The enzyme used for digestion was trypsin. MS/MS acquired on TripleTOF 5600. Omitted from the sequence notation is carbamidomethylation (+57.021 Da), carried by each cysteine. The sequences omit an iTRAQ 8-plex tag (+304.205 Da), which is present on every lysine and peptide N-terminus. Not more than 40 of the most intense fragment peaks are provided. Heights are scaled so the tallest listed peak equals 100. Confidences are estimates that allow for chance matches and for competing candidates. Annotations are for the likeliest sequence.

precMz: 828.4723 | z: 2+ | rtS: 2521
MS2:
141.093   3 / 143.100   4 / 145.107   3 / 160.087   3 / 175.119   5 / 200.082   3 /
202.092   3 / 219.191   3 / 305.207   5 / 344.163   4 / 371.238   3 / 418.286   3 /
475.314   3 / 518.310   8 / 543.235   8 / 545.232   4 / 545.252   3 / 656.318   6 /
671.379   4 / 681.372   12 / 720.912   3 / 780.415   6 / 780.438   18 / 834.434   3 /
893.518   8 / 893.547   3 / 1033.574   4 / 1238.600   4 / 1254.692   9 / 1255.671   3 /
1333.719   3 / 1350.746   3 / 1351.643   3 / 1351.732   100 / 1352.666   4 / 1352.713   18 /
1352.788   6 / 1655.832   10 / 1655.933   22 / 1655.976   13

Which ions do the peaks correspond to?
y1	175.119
y3	371.238
y4	518.310
y5	681.372
y6	780.438
y7	893.518
y10	1254.692

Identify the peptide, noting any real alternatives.
#1 PPYTIVYFPVR - high

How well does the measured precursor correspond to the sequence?
Against the calculated m/z of 828.4768, the error is -5.4 ppm.

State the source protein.
Glutathione S-transferase P 1 (Gstp1, P19157), residues 2 to 12.